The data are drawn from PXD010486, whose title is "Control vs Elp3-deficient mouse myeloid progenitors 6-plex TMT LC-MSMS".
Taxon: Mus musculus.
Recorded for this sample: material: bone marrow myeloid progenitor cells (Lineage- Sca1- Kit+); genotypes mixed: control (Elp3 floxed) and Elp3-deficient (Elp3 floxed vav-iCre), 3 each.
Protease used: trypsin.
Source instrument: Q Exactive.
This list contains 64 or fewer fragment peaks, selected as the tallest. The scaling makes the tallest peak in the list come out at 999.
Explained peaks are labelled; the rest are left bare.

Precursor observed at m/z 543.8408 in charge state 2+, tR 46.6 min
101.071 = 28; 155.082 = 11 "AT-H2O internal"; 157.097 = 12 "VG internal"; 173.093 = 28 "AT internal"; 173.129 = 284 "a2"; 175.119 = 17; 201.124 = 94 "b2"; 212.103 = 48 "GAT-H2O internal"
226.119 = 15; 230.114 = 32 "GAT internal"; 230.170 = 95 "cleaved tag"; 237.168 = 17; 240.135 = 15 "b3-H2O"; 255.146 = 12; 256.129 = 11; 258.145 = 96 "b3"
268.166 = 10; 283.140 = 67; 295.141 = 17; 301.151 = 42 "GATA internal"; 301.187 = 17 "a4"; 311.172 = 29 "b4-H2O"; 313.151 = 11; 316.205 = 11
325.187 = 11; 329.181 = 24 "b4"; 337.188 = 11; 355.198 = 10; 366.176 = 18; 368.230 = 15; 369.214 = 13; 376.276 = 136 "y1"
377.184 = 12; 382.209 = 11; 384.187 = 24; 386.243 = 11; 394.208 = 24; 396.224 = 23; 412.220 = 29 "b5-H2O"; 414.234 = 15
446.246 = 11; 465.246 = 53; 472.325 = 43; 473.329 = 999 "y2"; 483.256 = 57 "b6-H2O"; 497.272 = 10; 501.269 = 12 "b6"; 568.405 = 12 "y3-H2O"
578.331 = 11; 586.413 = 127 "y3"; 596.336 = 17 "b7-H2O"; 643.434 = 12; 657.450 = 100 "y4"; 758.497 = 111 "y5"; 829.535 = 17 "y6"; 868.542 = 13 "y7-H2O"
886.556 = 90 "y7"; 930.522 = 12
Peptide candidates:
#1 TVGATALPK(+229.16): firm, 99%
Mods: a TMT 6/10/11-plex tag on K9; Molecular formula: C46[13C]4H88N11[15N]O14; Mass error: +2.1 ppm; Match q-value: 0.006; Neutral mass: 1085.667 Da